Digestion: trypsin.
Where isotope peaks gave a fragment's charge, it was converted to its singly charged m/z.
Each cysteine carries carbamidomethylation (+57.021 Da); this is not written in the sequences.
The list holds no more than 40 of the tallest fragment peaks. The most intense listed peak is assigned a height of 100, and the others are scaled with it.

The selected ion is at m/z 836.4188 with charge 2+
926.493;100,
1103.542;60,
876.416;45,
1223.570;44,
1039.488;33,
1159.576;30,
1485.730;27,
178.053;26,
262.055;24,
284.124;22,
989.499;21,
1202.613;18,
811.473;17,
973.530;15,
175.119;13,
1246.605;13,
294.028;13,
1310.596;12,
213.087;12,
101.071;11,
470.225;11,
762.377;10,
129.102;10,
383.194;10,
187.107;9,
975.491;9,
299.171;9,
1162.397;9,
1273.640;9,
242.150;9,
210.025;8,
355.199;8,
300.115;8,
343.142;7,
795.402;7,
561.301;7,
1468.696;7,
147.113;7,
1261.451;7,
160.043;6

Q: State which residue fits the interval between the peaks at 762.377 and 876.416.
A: The gap amounts to 114.039; the matching residue is asparagine (N) at residue mass 114.043.

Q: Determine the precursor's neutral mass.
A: Subtract 1.00728 from the m/z and multiply the result by 2: 1670.823 Da.

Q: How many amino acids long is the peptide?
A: A total of 16 residues.

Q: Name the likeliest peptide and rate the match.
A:
1) VSPDAVNINSNAEVSR | very high

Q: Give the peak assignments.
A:
y1+ 175.119
y5+ 561.301
y7+ 762.377
y8+ 876.416
y9+ 989.499
y10+ 1103.542
y11+ 1202.613
y12+ 1273.640
y14+ 1485.730
b2+ 187.107
b5+ 470.225
y14-NH3+ 1468.696
int(PDA) 284.124
int(PDAV) 383.194

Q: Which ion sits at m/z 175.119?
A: What appears at m/z 175.119 is y1+, namely the last residue (R), charge 1+.